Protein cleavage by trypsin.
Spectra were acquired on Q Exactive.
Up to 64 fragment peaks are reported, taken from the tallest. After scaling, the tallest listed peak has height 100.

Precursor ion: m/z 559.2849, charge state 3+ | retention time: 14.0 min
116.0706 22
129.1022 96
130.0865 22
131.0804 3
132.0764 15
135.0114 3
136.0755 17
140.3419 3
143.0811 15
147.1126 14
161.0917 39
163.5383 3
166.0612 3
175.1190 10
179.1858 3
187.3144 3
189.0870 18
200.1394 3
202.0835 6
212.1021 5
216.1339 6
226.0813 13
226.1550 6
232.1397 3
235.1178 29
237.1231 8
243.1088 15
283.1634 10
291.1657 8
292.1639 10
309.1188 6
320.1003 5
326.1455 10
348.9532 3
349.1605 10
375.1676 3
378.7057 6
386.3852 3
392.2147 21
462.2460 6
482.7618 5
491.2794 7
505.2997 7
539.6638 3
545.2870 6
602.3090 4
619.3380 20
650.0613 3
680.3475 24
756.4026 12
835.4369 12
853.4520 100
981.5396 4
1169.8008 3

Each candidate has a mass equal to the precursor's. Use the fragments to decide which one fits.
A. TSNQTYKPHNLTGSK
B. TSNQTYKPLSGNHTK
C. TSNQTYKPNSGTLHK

Candidate A, TSNQTYKPHNLTGSK.

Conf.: secure, 99%
Fragment ions:
853.4520 → y8
129.1022 → y1-H2O
161.0917 → a2
235.1178 → internal PH
130.0865 → y1-NH3
392.2147 → y4
619.3380 → y6
189.0870 → b2
136.0755 → imm Y
243.1088 → internal NQ
147.1126 → y1
835.4369 → y8-H2O
756.4026 → y7
292.1639 → internal YK
349.1605 → internal PHN
291.1657 → y3
491.2794 → y9++
505.2997 → y5
378.7057 → y7++
202.0835 → internal SN
462.2460 → internal PHNL
216.1339 → y2-H2O
226.1550 → internal KP
482.7618 → y9-NH3++
981.5396 → y9
602.3090 → y6-NH3